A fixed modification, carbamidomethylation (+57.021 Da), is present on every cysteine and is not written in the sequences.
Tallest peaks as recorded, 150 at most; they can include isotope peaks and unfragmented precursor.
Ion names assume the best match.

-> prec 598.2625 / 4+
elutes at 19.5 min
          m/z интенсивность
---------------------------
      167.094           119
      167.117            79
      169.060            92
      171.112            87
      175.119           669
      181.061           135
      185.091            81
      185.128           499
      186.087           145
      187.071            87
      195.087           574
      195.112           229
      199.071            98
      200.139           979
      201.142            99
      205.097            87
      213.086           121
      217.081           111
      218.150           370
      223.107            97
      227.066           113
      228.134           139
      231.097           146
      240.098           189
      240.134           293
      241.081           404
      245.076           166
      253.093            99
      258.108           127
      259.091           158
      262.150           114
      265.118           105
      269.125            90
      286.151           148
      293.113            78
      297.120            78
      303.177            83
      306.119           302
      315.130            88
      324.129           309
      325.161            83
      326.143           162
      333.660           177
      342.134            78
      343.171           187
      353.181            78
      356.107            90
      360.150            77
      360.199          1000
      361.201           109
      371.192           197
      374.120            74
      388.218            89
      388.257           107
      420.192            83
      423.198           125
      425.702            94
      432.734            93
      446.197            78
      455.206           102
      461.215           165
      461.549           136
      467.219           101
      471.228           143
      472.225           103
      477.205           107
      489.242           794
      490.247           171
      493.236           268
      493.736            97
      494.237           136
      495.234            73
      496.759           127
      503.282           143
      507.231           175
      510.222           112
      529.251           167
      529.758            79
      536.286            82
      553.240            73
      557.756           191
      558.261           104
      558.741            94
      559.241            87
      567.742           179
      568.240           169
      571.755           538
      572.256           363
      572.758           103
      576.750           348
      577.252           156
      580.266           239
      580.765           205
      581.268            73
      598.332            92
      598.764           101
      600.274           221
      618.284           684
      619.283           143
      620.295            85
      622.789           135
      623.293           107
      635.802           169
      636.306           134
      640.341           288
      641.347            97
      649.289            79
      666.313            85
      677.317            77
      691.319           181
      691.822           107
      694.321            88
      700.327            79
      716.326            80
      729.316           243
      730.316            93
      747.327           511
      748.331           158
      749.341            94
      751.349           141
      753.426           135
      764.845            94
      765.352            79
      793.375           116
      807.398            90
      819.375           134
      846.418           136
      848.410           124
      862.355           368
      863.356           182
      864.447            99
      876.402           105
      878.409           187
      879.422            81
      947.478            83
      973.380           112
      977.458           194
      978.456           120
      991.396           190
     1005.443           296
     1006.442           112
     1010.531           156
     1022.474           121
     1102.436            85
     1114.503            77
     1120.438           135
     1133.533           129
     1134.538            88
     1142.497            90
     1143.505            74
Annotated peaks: 167.09 -> a2, 169.06 -> int(GE-H2O), 175.12 -> y1, 185.09 -> int(PS), 186.09 -> int(GQ), 187.07 -> int(GE), 195.09 -> b2, 217.08 -> int(ED-CO), 227.07 -> int(ED-H2O), 231.10 -> int(EE-CO), 241.08 -> int(EE-H2O), 245.08 -> int(ED), 259.09 -> int(EE), 265.12 -> int(YE-CO), 286.15 -> y2-NH3, 293.11 -> int(YE), 297.12 -> int(EGQ-H2O), 303.18 -> y2, 306.12 -> b3-H2O, 315.13 -> int(EGQ), 324.13 -> b3, 333.66 -> b5++, 343.17 -> y3-NH3, 356.11 -> int(EED-H2O), 360.20 -> y3, 361.20 -> y3 13C, 374.12 -> int(EED), 425.70 -> b7++, 467.22 -> b11+++, 471.23 -> y4-H2O, 489.24 -> y4, 490.25 -> y4 13C, 507.23 -> b8++, 529.25 -> int(GEWR), 571.76 -> b9++, 572.26 -> b9++ 13C, 572.76 -> b9++ 13C2, 600.27 -> y5-H2O, 618.28 -> y5, 619.28 -> y5 13C, 635.80 -> b10++, 636.31 -> b10++ 13C, 649.29 -> b5-NH3, 666.31 -> b5, 691.32 -> b11-H2O++, 691.82 -> b11-H2O++ 13C, 700.33 -> b11++, 729.32 -> y6-H2O, 730.32 -> y6-H2O 13C, 747.33 -> y6, 748.33 -> y6 13C, 749.34 -> y6 13C2, 764.85 -> b12++, 765.35 -> b12++ 13C, 862.36 -> y7, 863.36 -> y7 13C, 973.38 -> y8-H2O, 991.40 -> y8, 1102.44 -> y9-H2O, 1114.50 -> a9, 1120.44 -> y9, 1142.50 -> b9, 1143.51 -> b9 13C
Rank 1: HGEWRPSYEKEEDEEEGQR, probability 99%
Modified residues: none
Formula: C100H144N30O39
Calculated mass: 2389.0207 Da
Order taken from the database: H1-G2, W4-R5, P6-S7

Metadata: Digested with trypsin. Frag. method: HCD.